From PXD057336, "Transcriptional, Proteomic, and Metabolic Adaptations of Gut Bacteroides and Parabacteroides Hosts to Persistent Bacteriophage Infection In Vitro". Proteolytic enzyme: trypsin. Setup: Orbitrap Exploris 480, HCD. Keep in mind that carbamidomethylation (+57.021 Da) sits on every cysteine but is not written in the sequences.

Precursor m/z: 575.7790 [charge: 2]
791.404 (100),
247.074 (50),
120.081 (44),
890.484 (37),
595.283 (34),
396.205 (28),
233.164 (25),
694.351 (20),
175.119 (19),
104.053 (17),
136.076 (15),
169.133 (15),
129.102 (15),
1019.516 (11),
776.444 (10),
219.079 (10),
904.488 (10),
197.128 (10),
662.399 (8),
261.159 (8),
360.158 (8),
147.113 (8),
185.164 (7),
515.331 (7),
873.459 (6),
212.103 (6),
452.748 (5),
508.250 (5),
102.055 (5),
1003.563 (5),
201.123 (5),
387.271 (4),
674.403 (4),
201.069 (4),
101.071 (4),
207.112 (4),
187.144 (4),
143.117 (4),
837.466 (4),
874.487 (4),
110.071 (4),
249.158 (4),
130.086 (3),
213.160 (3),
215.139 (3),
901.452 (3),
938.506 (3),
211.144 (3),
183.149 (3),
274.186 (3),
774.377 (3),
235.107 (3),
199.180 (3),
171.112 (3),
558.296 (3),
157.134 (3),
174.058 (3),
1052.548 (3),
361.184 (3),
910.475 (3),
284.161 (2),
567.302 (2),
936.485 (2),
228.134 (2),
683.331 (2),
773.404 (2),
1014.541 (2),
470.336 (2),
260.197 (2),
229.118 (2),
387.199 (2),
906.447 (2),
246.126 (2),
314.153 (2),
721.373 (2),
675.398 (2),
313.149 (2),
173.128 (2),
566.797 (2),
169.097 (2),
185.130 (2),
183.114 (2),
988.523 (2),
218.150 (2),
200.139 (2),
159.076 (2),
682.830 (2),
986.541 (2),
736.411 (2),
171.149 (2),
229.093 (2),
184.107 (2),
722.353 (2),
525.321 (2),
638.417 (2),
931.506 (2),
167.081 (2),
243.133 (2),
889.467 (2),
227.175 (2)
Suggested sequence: MDLPVSFADR, 0.99
Mods: none
Precursor mass error: -4.7 ppm
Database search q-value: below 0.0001
Precursor neutral mass: 1149.543 Da
Stretches of unproven order: A8-D9
Ion assignments: y7 (791.404) | b2 (247.074) | F immonium (120.081) | y5 (595.283) | y7++ (396.205) | y6 (694.351) | y1 (175.119) | M immonium (104.053) | int. PV-CO (169.133) | y9 (1019.516) | a2 (219.079) | y8 (904.488) | int. PV (197.128) | b3 (360.158) | y8++ (452.748) | y4 (508.250) | int. DL-CO (201.123) | int. SF-CO (207.112) | int. LP (211.144) | int. LP-CO (183.149) | y7-NH3 (774.377) | int. SF (235.107) | y3 (361.184) | int. PVS (284.161) | int. DL (229.118) | y7-H2O++ (387.199)
Probable co-eluting peptide: FLNNFQLVR (2+), giving b2 (261.159) | y2 (274.186) | y3 (387.271) | y4 (515.331) | y5 (662.399) | y6 (776.444) | y7 (890.484) | y8 (1003.563)